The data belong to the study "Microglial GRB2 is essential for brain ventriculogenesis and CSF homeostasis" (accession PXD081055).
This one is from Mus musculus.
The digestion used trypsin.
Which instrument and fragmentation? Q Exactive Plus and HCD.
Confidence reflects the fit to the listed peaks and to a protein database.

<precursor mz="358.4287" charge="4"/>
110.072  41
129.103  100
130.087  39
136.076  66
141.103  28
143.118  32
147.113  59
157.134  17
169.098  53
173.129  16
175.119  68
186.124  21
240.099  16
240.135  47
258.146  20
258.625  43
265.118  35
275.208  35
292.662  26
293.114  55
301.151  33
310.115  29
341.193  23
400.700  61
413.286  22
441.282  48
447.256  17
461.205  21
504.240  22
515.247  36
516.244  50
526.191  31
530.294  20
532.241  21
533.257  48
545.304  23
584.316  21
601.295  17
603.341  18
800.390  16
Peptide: YEPAAVSEHGDKK
Match confidence: almost certain
Molecular formula: C62H95N17O22
Monoisotopic mass: 1429.6838 Da
Precursor mass error: +1.4 ppm
Backbone bonds with an ion: 8 of 12
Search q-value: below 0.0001
Protein's organism: Mus musculus
Neutral mass: 1429.686 Da
Identified fragments: 110.07 = imm. H, 129.10 = y1-H2O, 130.09 = y1-NH3, 136.08 = imm. Y, 147.11 = y1, 240.14 = internal PAA, 258.15 = internal AVS, 265.12 = a2, 275.21 = y2, 292.66 = y5++, 293.11 = b2, 301.15 = internal GDK, 310.12 = internal HGD, 400.70 = y7++, 447.26 = y4, 461.21 = b4, 532.24 = b5, 584.32 = y5, 800.39 = y7